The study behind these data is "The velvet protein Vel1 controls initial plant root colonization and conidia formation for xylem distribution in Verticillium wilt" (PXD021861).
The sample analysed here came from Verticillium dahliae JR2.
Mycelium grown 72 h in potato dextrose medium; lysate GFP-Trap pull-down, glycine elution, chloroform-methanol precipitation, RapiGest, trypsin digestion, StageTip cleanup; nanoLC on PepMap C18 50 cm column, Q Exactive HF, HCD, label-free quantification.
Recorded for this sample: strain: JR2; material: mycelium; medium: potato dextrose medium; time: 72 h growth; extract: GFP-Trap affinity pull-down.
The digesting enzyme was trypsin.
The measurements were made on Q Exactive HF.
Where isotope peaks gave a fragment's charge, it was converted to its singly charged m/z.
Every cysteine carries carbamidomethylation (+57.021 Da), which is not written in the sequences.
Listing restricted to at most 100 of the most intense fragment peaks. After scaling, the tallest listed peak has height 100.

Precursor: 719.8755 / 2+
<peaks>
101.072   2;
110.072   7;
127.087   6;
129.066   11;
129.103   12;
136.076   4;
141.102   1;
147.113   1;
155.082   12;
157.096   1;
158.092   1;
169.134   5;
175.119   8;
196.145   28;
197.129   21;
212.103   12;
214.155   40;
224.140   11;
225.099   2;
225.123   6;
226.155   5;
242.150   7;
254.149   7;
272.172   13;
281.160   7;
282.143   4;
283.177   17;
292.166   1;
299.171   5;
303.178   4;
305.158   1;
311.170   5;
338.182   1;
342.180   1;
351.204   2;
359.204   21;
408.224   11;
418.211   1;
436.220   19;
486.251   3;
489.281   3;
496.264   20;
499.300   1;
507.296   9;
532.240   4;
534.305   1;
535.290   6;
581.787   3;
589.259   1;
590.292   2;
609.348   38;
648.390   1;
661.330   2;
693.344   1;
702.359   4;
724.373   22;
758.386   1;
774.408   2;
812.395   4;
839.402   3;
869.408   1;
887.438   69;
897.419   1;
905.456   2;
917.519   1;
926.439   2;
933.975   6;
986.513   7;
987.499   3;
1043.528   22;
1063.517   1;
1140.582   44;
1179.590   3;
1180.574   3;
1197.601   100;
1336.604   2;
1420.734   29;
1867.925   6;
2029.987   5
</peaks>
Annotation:
175.119	y1
272.172	y2
359.204	y3
496.264	y4
609.348	y5
724.373	y6
887.438	y7
986.513	y8
1043.528	y9
1140.582	y10
1197.601	y11
242.150	b2
299.171	b3
158.092	y1-NH3
342.180	y3-NH3
1179.590	y11-H2O
1180.574	y11-NH3
224.140	b2-H2O
225.123	b2-NH3
281.160	b3-H2O
282.143	b3-NH3
436.220	b5-NH3
534.305	b6-H2O
535.290	b6-NH3
812.395	b8-H2O
1063.517	b10-NH3
101.072	a1
214.155	a2
127.087	GP-CO internal
129.103	GV-CO internal
155.082	GP internal
157.096	GV internal
212.103	GPG internal
225.099	HS internal
254.149	PGV internal
311.170	GPGV internal
338.182	IHS internal
532.240	PGVYD internal
110.072	imm. H
136.076	imm. Y
Peptide call: QIGPGVYDIHSPR
Match confidence: 0.99
Modified residues: none; Molecular formula: C64H99N19O19; Calculated monoisotopic mass: 1437.7365 Da; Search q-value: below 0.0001; Protein match: 5-methyltetrahydropteroyltriglutamate--homocysteine S-methyltransferase (BJF96_g7492, A0A2J8FR33); Position in protein: 696-708